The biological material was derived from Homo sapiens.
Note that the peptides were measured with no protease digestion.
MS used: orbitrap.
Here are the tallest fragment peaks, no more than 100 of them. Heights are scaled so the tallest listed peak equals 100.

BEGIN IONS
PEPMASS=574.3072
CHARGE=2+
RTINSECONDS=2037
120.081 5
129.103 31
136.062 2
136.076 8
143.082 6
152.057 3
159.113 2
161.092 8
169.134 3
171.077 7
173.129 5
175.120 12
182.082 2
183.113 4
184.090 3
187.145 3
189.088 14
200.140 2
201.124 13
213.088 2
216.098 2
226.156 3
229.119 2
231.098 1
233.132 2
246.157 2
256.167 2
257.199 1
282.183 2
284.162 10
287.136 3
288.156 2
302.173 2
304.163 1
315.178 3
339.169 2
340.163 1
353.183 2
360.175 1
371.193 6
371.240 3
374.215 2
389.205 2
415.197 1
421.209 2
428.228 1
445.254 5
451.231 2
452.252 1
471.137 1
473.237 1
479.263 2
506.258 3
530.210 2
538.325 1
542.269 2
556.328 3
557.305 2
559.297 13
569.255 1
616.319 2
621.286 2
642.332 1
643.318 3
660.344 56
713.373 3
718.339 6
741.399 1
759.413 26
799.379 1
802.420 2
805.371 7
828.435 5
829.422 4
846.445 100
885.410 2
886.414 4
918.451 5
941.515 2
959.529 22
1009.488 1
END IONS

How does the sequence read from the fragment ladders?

Converting the precursor at m/z 574.3072 (2+) to neutral mass gives 1146.600 Da.

Starting from water plus a proton (19.018), the y series reads from the C-terminus:
y1 175.120: +156.102 = R
y2 246.157: +71.037 = A
y3 374.215: +128.058 = Q
y4 445.254: +71.039 = A
y5 559.297: +114.043 = N
y6 660.344: +101.047 = T
y7 759.413: +99.069 = V
y8 846.445: +87.032 = S
y9 959.529: +113.084 = L/I
Gap between the last y ion and the whole peptide (MH+): 188.08 = a mass that would fit G + M, or S + T

b series from the N-terminal end, starting value H+ (1.007):
b2 189.088: +188.081 = a mass that would fit G + M, or S + T
b3 302.173: +113.085 = L/I
b4 389.205: +87.032 = S

So far the sequence reads [188.081 Da]LSVTNAQAR, with masses in place of the unread parts. Mass does not tell L from I, so L stands for either.

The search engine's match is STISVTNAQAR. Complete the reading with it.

ST weighs 188.080, for the gap of 188.081.
Its calculated mass is 1146.599 Da, and the precursor gives 1146.600.

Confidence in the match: 99%
Peak identities:
161.092  a2
171.077  b2-H2O
173.129  int(IS-CO)
175.120  y1
183.113  int(IS-H2O)
189.088  b2
201.124  int(IS)
216.098  int(TN)
246.157  y2
284.162  b3-H2O
287.136  int(TNA)
288.156  int(SVT)
302.173  b3
371.193  b4-H2O
374.215  y3
389.205  b4
415.197  int(TNAQ)
428.228  y4-NH3
445.254  y4
542.269  y5-NH3
559.297  y5
642.332  y6-H2O
643.318  y6-NH3
660.344  y6
741.399  y7-H2O
759.413  y7
828.435  y8-H2O
829.422  y8-NH3
846.445  y8
941.515  y9-H2O
959.529  y9